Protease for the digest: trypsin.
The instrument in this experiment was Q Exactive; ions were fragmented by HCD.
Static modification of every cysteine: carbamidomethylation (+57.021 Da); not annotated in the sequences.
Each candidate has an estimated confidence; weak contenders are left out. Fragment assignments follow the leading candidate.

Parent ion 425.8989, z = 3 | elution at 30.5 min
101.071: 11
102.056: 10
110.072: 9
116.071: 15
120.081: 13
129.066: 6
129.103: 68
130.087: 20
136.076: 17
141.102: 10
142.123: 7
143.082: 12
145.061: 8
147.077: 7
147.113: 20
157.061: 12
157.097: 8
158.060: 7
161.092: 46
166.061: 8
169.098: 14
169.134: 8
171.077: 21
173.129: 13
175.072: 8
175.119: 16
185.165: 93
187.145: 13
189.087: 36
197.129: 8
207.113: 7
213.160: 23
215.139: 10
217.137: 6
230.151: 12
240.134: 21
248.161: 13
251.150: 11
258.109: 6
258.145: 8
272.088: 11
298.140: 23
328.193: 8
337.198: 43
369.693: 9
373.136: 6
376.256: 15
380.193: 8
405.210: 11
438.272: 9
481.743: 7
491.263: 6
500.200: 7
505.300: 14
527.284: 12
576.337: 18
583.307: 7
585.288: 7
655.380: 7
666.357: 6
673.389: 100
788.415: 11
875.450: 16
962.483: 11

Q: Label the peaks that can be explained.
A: y1 at 147.113 | y2 at 248.161 | y3 at 376.256 | y4 at 505.300 | y5 at 576.337 | y6 at 673.389 | y6^2 at 337.198 | y7 at 788.415 | y8 at 875.450 | y9 at 962.483 | y9^2 at 481.743 | b2 at 213.160 | y1-18 at 129.103 | y1-17 at 130.087 | y2-18 at 230.151 | y2-17^2 at 116.071 | y6-18 at 655.380 | y6-18^2 at 328.193 | b6-18 at 585.288 | a2 at 185.165 | internal-PA-28 at 141.102 | internal-SS-28 at 147.077 | internal-SS-18 at 157.061 | internal-TS-28 at 161.092 | internal-PA at 169.098 | internal-TS-18 at 171.077 | internal-SS at 175.072 | internal-LT-28 at 187.145 | internal-TS at 189.087 | internal-LT-18 at 197.129 | internal-LT at 215.139 | internal-EK-18 at 240.134 | internal-EK at 258.145 | internal-PAE at 298.140 | internal-PAEKT at 527.284 | immonium E at 102.056

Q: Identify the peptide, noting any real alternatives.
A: {"VLTSSDPAEKTK": "99%"}

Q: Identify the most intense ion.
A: m/z 673.389 is labelled y6, which refers to the last 6 residues (PAEKTK), charge 1+.

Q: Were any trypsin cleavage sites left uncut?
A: Uncut after K10; total 1.

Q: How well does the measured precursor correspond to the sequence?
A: m/z (calc) = 425.8979; error = +2.4 ppm.